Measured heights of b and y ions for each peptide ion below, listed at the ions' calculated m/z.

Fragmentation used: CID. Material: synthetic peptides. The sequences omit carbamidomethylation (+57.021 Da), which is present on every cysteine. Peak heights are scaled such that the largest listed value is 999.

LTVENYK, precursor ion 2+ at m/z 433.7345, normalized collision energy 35
147.113   16 y1+
215.139   311 b2+
277.134   4 y4++
310.176   23 y2+
314.207   9 b3+
326.669   40 y5++
377.193   20 y6++
443.250   13 b4+
553.262   167 y4+
557.293   8 b5+
652.330   999 y5+
720.356   16 b6+
753.378   161 y6+

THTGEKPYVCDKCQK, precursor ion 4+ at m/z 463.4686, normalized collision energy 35
138.089   2 y2++
147.113   13 y1+
199.095   1 b4++
218.105   6 y3++
239.114   278 b2+
251.129   17 b7+++
263.616   5 b5++
275.171   2 y2+
280.123   4 y6+++
282.152   61 y4++
305.484   3 b8+++
327.664   12 b6++
338.507   4 b9+++
339.666   8 y5++
340.162   49 b3+
367.500   19 y8+++
376.190   10 b7++
391.850   31 b10+++
397.183   18 b4+
399.851   819 y9+++
419.681   26 y6++
430.192   10 b11+++
435.202   119 y3+
442.550   38 y10+++
457.722   7 b8++
469.215   39 y7++
485.564   5 y11+++
504.571   225 y12+++
507.256   19 b9++
526.226   134 b5+
526.234   134 b13+++
538.253   999 y13+++
550.747   154 y8++
563.297   81 y4+
568.920   136 b14+++
583.940   52 y14+++
587.271   24 b10++
599.273   997 y9++
644.785   40 b11++
654.321   75 b6+
663.321   36 y10++
678.324   31 y5+
708.832   1 b12++
727.842   10 y11++
751.373   2 b7+
756.353   16 y12++
838.355   30 y6+
875.406   1 y14++
914.437   1 b8+
937.423   18 y7+
1013.505   1 b9+
1100.486   1 y8+
1173.536   1 b10+
1197.539   1 y9+
1288.563   1 b11+

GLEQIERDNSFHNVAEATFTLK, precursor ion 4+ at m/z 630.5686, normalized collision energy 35
254.660   25 y4++
260.197   39 y2+
300.155   45 b3+
305.184   40 y5++
340.703   65 y6++
361.245   94 y3+
410.887   16 y11+++
413.725   98 b7++
428.214   42 b4+
440.742   35 y8++
459.910   7 y12+++
471.238   35 b8++
476.229   6 b12+++
488.921   9 y13+++
490.277   30 y9++
508.313   302 y4+
514.243   75 b13+++
528.259   157 b9++
541.298   188 b5+
547.266   719 b14+++
547.298   719 y10++
565.278   107 y15+++
570.945   772 b15+++
571.775   325 b10++
609.361   565 y5+
613.959   536 b16+++
615.828   23 y11++
637.638   46 b17+++
645.310   26 b11++
670.341   49 b6+
671.320   220 b18+++
680.398   362 y6+
689.362   138 y12++
698.020   25 y18+++
720.343   43 b19+++
732.878   185 y13++
740.706   361 y19+++
754.026   45 b20+++
770.861   203 b13++
789.899   104 y14++
791.721   234 b21+++
809.440   585 y7+
820.395   999 b14++
821.415   144 y21+++
826.442   43 b7+
847.413   78 y15++
855.913   311 b15++
880.477   137 y8+
920.435   595 b16++
941.469   21 b8+
955.953   105 b17++
979.546   7 y9+
989.984   3 y17++
1006.477   36 b18++
1046.526   9 y18++
1055.512   5 b9+
1093.589   14 y10+
1130.535   4 b20++
1289.612   2 b11+

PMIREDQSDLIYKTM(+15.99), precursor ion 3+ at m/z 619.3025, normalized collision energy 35
198.102   2 y3++
229.101   31 b2+
267.101   55 y2+
314.168   21 b5++
336.175   115 y5++
342.185   66 b3+
371.681   103 b6++
392.717   29 y6++
395.196   91 y3+
435.711   72 b7++
450.231   26 y7++
479.227   65 b8++
493.747   30 y8++
498.286   66 b4+
536.740   999 b9++
557.776   63 y9++
558.259   837 y4+
593.282   663 b10++
627.328   89 b5+
649.824   210 b11++
671.343   486 y5+
679.811   17 y11++
731.356   73 b12++
742.355   51 b6+
757.861   189 y12++
784.427   165 y6+
795.403   219 b13++
814.403   202 y13++
845.927   736 b14++
870.414   70 b7+
879.924   55 y14++
899.454   69 y7+
957.446   48 b8+
986.486   39 y8+
1072.473   207 b9+
1114.545   6 y9+
1185.557   86 b10+
1229.572   1 y10+
1298.641   5 b11+
1358.614   2 y11+
1461.704   3 b12+

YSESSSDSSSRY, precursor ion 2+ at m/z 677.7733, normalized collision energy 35
251.103   244 b2+
338.182   125 y2+
380.145   129 b3+
401.172   5 y7++
425.214   290 y3+
444.688   19 y8++
467.177   221 b4+
488.204   59 y9++
512.246   423 y4+
552.726   179 y10++
554.209   106 b5+
587.236   707 b11++
596.242   118 y11++
599.278   649 y5+
641.241   65 b6+
714.305   526 y6+
756.268   220 b7+
801.337   940 y7+
843.300   93 b8+
888.369   816 y8+
930.332   55 b9+
975.401   999 y9+
1017.364   17 b10+
1104.444   508 y10+
1173.465   92 b11+
1191.476   128 y11+

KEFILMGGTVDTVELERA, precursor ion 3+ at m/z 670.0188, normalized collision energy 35
203.110   11 b3++
246.156   119 y2+
258.145   26 b2+
309.166   9 y5++
316.194   25 b5++
375.199   281 y3+
405.213   48 b3+
409.224   42 y7++
410.225   50 b7++
488.283   261 y4+
489.260   119 b9++
516.272   120 y9++
518.297   227 b4+
538.794   172 b10++
566.796   97 y10++
595.307   80 y11++
596.308   200 b11++
617.325   999 y5+
631.381   407 b5+
689.338   75 y13++
696.366   311 b13++
716.394   182 y6+
745.880   462 y14++
760.887   306 b14++
762.422   183 b6+
802.422   49 y15++
817.429   530 b15++
817.441   530 y7+
819.443   153 b7+
876.465   87 b8+
881.950   365 b16++
932.468   310 y8+
940.477   142 y17++
977.512   107 b9+
1031.537   41 y9+
1076.581   52 b10+
1132.584   16 y10+
1189.606   5 y11+
1191.608   31 b11+
1246.627   13 y12+
1292.656   13 b12+
1377.668   1 y13+
1391.724   5 b13+
1520.766   2 b14+
1633.851   1 b15+

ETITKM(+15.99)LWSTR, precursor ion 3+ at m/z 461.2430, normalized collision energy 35
175.119   69 y1+
182.103   12 y3++
231.098   22 b2+
275.143   186 y4++
276.167   85 y2+
287.166   49 b5++
331.685   86 y5++
344.182   8 b3+
360.683   17 b6++
363.199   999 y3+
405.202   61 y6++
417.225   29 b7++
469.250   259 y7++
519.774   392 y8++
549.278   570 y4+
553.781   32 b9++
573.324   13 b5+
576.316   206 y9++
604.305   21 b10++
626.840   43 y10++
662.362   157 y5+
720.360   10 b6+
809.397   9 y6+
833.444   4 b7+
1106.555   1 b9+

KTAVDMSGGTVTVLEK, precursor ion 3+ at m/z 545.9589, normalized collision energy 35
147.113   1 y1+
195.123   7 y3++
230.150   10 b2+
258.145   49 b5++
276.155   70 y2+
295.181   14 y5++
301.187   25 b3+
323.665   27 b6++
344.716   173 y6++
367.181   233 b7++
389.239   141 y3+
395.239   160 y7++
395.692   160 b8++
400.255   112 b4+
423.750   140 y8++
424.203   140 b9++
452.261   86 y9++
474.726   430 b10++
488.308   254 y4+
495.777   96 y10++
515.282   757 b5+
524.261   648 b11++
561.297   38 y11++
574.784   192 b12++
589.356   999 y5+
618.811   64 y12++
624.319   103 b13++
646.323   379 b6+
668.345   34 y13++
680.861   150 b14++
688.424   404 y6+
703.863   83 y14++
733.355   320 b7+
745.382   452 b15++
754.387   38 y15++
789.472   68 y7+
790.376   131 b8+
846.493   70 y8+
847.398   95 b9+
903.515   70 y9+
948.445   84 b10+
990.547   14 y10+
1047.514   7 b11+
1148.562   1 b12+
1236.614   1 y12+

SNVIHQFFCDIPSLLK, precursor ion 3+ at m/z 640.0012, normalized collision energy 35
187.144   1 y3++
202.082   58 b2+
260.197   14 y2+
276.150   24 b5++
279.186   25 y5++
301.151   58 b3+
335.729   10 y6++
340.180   1 b6++
373.281   8 y3+
393.242   4 y7++
413.714   62 b7++
414.235   62 b4+
460.313   23 y4+
473.257   409 y8++
487.248   175 b8++
546.792   242 y9++
551.294   29 b5+
557.366   999 y5+
567.263   281 b9++
620.326   47 y10++
624.777   507 b10++
670.450   121 y6+
679.352   28 b6+
681.319   473 b11++
684.355   14 y11++
729.845   14 b12++
752.884   171 y12++
773.361   20 b13++
785.477   435 y7+
809.427   613 y13++
826.421   155 b7+
829.903   28 b14++
945.507   334 y8+
973.489   145 b8+
1092.576   44 y9+
1133.520   12 b9+
1239.644   2 y10+
1248.547   39 b10+
1361.631   4 b11+
1367.703   3 y11+
1458.683   1 b12+

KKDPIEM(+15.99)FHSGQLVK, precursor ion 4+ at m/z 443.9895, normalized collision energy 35
129.102   10 b2++
147.113   25 y1+
157.097   1 b4+++
180.136   2 y3++
186.616   20 b3++
194.792   3 b5+++
235.142   7 b4++
237.806   1 b6+++
244.166   5 y4++
246.181   10 y2+
257.197   3 b2+
291.684   40 b5++
316.192   24 y6++
356.205   11 b6++
359.265   14 y3+
372.224   46 b3+
381.527   40 b9+++
384.722   8 y7++
397.866   19 y10+++
410.538   12 b10+++
429.545   14 b11+++
429.723   14 b7++
435.560   999 y11+++
458.256   39 y8++
467.911   215 y12+++
469.277   14 b4+
472.231   15 b12+++
487.324   12 y4+
506.254   15 y13+++
531.774   117 y9++
544.345   36 y5+
548.952   115 y14+++
571.787   15 b9++
582.361   9 b5+
596.295   634 y10++
615.303   3 b10++
631.377   67 y6+
643.814   6 b11++
652.837   16 y11++
701.363   98 y12++
707.843   30 b12++
711.404   1 b6+
758.877   5 y13++
764.385   55 b13++
768.436   5 y7+
813.919   1 b14++
858.439   1 b7+
915.505   4 y8+
1005.507   1 b8+
1062.540   1 y9+
1191.583   1 y10+

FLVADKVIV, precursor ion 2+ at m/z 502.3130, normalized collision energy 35
231.170   203 y2+
261.160   563 b2+
287.184   3 y5++
322.703   3 y6++
330.239   10 y3+
360.228   186 b3+
372.237   41 y7++
387.231   20 b7++
428.779   17 y8++
431.265   76 b4+
443.773   204 b8++
458.334   53 y4+
546.292   18 b5+
573.361   120 y5+
644.398   398 y6+
674.387   42 b6+
743.466   999 y7+
773.456   385 b7+
856.550   13 y8+
886.540   247 b8+

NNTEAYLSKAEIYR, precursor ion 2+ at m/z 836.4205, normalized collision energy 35
330.141   40 b3+
338.182   102 y2+
433.740   13 y7++
451.266   231 y3+
459.183   45 b4+
490.282   13 y8++
511.251   6 b9++
530.221   52 b5+
571.814   49 y9++
580.309   234 y4+
607.332   129 y10++
611.291   4 b11++
651.346   572 y5+
671.854   57 y11++
693.284   81 b6+
722.378   447 y12++
779.399   508 y13++
779.441   508 y6+
806.368   110 b7+
866.473   999 y7+
893.400   38 b8+
979.557   707 y8+
1021.495   27 b9+
1092.532   82 b10+
1142.620   654 y9+
1213.658   548 y10+
1221.575   123 b11+
1334.659   48 b12+
1342.700   214 y11+
1443.748   85 y12+
1497.722   28 b13+
1557.791   1 y13+

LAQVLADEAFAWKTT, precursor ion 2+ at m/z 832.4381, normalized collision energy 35
313.187   23 b3+
349.208   363 y3+
412.255   32 b4+
477.240   3 y8++
525.340   56 b5+
534.753   8 y9++
535.287   95 y4+
570.272   6 y10++
596.377   83 b6+
606.325   106 y5+
626.814   12 y11++
676.348   3 y12++
711.404   44 b7+
722.385   121 b13++
740.378   29 y13++
753.393   157 y6+
772.909   509 b14++
775.896   10 y14++
824.430   28 y7+
840.446   18 b8+
911.483   173 b9+
953.473   29 y8+
1058.552   175 b10+
1068.500   69 y9+
1129.589   256 b11+
1139.537   70 y10+
1252.621   42 y11+
1315.668   999 b12+
1351.689   15 y12+
1443.763   131 b13+
1479.748   2 y13+
1544.811   2 b14+

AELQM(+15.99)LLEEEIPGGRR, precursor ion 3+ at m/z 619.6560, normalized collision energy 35
201.087   72 b2+
223.135   1 y4++
271.662   46 y5++
314.171   50 b3+
328.204   38 y6++
331.220   6 y2+
388.242   2 y3+
392.725   12 y7++
442.230   21 b4+
445.263   5 y4+
457.246   44 y8++
521.767   98 y9++
542.316   26 y5+
578.309   145 y10++
589.265   22 b5+
634.852   162 y11++
655.400   4 y6+
702.349   21 b6+
708.369   411 y12++
772.398   628 y13++
784.442   2 y7+
815.433   30 b7+
828.941   999 y14++
841.925   4 b15++
893.462   32 y15++
913.485   1 y8+
944.476   6 b8+
1042.528   1 y9+
1073.518   3 b9+
1202.561   9 b10+
1315.645   11 b11+
1412.698   1 b12+